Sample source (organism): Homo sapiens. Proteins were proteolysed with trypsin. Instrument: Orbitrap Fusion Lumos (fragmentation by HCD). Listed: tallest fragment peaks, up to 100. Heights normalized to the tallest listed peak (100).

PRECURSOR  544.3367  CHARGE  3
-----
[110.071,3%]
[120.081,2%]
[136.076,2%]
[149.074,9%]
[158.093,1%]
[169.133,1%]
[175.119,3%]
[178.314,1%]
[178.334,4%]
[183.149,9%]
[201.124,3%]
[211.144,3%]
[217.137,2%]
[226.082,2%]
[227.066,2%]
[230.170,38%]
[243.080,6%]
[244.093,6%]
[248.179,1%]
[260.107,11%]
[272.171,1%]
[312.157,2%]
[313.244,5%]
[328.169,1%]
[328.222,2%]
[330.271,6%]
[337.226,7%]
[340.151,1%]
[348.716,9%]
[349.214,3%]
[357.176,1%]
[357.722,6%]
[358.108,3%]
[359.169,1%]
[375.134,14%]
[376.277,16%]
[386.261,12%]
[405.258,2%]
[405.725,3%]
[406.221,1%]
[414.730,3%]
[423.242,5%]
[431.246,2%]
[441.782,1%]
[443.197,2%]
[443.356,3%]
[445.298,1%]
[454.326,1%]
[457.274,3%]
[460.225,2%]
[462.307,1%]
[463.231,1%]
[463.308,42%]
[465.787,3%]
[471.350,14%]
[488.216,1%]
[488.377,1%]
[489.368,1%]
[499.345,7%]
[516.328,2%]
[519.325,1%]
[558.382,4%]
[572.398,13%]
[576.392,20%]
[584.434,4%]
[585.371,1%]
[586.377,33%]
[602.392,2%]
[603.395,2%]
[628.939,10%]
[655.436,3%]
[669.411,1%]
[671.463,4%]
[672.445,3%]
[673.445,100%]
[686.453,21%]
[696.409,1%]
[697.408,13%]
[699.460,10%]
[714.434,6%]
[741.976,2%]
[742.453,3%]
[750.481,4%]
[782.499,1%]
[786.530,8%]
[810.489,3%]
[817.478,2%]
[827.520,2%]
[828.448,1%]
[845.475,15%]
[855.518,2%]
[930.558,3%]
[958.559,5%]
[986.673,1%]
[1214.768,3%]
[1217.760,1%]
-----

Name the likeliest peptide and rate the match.
1) MQDIK[TMT6plex]LPLSK[TMT6plex] | 0.99

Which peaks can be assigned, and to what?
376.277 [y1+ +K[TMT6plex]], 463.308 [y2+ +S], 576.392 [y3+ +L], 673.445 [y4+ +P], 337.226 [y4++], 786.530 [y5+ +L], 572.398 [y6++ +K[TMT6plex]], 628.939 [y7++ +I], 686.453 [y8++ +D], 750.481 [y9++ +Q], 260.107 [b2+ +MQ], 375.134 [b3+ +D], 488.216 [b4+ +I], 845.475 [b5+ +K[TMT6plex]], 423.242 [b5++], 958.559 [b6+ +L], 445.298 [y2-H2O+], 558.382 [y3-H2O+], 655.436 [y4-H2O+], 328.222 [y4-H2O++], 741.976 [y9-NH3++], 243.080 [b2-NH3+], 358.108 [b3-NH3+], 828.448 [b5-NH3+], 414.730 [b5-NH3++], 460.225 [a4+], 817.478 [a5+], 183.149 [internal LP-CO], 201.124 [internal LS], 211.144 [internal LP], 244.093 [internal QD], 357.176 [internal QDI], 443.356 [internal IK[TMT6plex]-CO], 471.350 [internal IK[TMT6plex]], 584.434 [internal IK[TMT6plex]L], 586.377 [internal DIK[TMT6plex]], 699.460 [internal DIK[TMT6plex]L], 714.434 [internal QDIK[TMT6plex]], 230.170 [intact tag]

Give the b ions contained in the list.
b2, b3, b4, b5 and b6.